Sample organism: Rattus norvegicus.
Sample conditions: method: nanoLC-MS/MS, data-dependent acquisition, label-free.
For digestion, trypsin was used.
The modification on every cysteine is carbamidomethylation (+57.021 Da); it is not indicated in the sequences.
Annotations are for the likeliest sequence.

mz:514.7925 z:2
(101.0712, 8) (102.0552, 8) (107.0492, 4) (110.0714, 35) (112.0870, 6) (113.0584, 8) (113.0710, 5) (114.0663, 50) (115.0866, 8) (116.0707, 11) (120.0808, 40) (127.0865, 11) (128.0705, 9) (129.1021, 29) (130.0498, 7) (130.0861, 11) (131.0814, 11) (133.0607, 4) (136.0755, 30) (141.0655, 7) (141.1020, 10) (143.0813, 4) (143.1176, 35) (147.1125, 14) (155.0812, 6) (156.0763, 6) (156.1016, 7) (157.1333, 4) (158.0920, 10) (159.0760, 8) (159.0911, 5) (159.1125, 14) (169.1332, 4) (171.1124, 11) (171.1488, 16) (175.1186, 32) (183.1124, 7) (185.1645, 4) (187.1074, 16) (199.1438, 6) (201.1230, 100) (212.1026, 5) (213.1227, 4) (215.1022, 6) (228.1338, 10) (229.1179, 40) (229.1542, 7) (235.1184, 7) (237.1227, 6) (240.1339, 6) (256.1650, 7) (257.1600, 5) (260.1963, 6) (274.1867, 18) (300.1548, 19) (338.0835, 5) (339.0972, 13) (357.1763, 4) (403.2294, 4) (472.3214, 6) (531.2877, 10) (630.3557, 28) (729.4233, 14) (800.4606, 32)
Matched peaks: y1 175.12 | y2 274.19 | y3 403.23 | y4 531.29 | y5 630.36 | y6 729.42 | y7 800.46 | b2 229.12 | b3 300.15 | y1-17 158.09 | y2-17 257.16 | a2 201.12 | internal VQE 357.18 | immonium Q 101.07 | immonium E 102.06 | immonium R-17 112.09
Peptide candidates: {"DIAVVQEVR": "90%"}
Modified residues: none
Formula: C44H77N13O15
Precursor mass error: +4.1 ppm
Cleavages seen: 7 of 8
Protein: Deoxyribonuclease-1 (Dnase1, P21704)
Protein positions: 55-63
Taxon: Rattus norvegicus
Termini: one end was not made by the enzyme
Stretches of unproven order: D1-I2